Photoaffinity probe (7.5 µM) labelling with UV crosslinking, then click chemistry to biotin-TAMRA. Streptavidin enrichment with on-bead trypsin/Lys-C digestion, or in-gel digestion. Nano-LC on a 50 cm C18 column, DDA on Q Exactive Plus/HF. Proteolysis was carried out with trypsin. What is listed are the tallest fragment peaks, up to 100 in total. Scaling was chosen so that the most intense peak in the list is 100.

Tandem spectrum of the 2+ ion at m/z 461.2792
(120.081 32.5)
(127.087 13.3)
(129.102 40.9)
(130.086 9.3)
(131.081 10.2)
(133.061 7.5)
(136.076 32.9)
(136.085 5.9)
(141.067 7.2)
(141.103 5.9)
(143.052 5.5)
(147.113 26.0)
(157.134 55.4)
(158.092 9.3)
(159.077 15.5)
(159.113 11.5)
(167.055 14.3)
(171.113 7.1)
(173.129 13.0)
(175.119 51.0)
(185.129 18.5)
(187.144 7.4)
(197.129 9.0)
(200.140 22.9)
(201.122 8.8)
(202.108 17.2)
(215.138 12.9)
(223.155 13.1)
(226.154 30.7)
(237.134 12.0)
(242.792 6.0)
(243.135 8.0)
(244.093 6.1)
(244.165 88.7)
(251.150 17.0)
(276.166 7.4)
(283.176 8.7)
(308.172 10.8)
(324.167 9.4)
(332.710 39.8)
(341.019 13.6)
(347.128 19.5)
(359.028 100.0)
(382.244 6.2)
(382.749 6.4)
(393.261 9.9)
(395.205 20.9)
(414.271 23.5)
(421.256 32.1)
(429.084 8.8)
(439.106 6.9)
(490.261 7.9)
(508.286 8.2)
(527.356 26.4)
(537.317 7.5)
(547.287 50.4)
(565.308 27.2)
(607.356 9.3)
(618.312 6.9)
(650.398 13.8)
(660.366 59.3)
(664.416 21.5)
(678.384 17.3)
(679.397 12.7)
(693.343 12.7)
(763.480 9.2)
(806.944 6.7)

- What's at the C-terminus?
  Lysine, symbol K.

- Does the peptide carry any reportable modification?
  No reportable modification.

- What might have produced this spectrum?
  ASVHIGLPK
Assignment confidence: very strong

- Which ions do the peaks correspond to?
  {"147.11": "y1+ +K", "244.17": "y2+ +P", "414.27": "y4+ +GL", "527.36": "y5+ +I", "664.42": "y6+ +H", "332.71": "y6++", "763.48": "y7+ +V", "382.24": "y7++", "159.08": "b2+ +AS", "395.21": "b4+ +VH", "508.29": "b5+ +I", "565.31": "b6+ +G", "678.38": "b7+ +L", "129.10": "y1-H2O+", "130.09": "y1-NH3+", "226.15": "y2-H2O+", "141.07": "b2-H2O+", "131.08": "a2+", "537.32": "a6+", "650.40": "a7+", "308.17": "internal HIG", "324.17": "internal SVH", "421.26": "internal HIGL"}

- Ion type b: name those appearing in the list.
  b2, b4, b5, b6 and b7.

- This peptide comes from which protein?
  Arginine kinase (PTSG_05290, F2UA06, Salpingoeca rosetta), residues 391 to 399 (shared; other genes: 3).

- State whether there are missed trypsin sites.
  None present.